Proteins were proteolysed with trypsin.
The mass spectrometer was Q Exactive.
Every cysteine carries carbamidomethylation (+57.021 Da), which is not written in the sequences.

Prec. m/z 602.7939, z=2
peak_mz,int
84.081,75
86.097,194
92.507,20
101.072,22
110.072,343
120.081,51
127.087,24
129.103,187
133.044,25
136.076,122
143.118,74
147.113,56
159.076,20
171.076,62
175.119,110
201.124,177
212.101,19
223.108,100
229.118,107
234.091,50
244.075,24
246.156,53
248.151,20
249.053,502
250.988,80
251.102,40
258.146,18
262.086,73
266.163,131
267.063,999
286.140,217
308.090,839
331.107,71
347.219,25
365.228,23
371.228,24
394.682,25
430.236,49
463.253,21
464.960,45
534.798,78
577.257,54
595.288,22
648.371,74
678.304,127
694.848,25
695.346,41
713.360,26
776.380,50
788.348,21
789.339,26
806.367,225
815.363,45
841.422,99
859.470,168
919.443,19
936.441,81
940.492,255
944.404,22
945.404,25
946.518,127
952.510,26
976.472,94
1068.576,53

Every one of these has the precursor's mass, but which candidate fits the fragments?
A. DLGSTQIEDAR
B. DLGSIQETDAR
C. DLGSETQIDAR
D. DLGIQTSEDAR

Result: D, DLGIQTSEDAR.

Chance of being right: 99%
Explained peaks: 175.119 y1+, 246.156 y2+, 577.257 y5+, 678.304 y6+, 806.367 y7+, 919.443 y8+, 976.472 y9+, 229.118 b2+, 286.140 b3+, 788.348 y7-H2O+, 789.339 y7-NH3+, 394.682 y7-H2O++, 201.124 a2+, 258.146 a3+, 86.097 imm(L/I), 101.072 imm(Q)
Apparently also in the isolation window: HKVQLFYDR/2 at m/z 603.32, with 266.163 b2+, 365.228 b3+, 713.360 y5+, 841.422 y6+, 940.492 y7+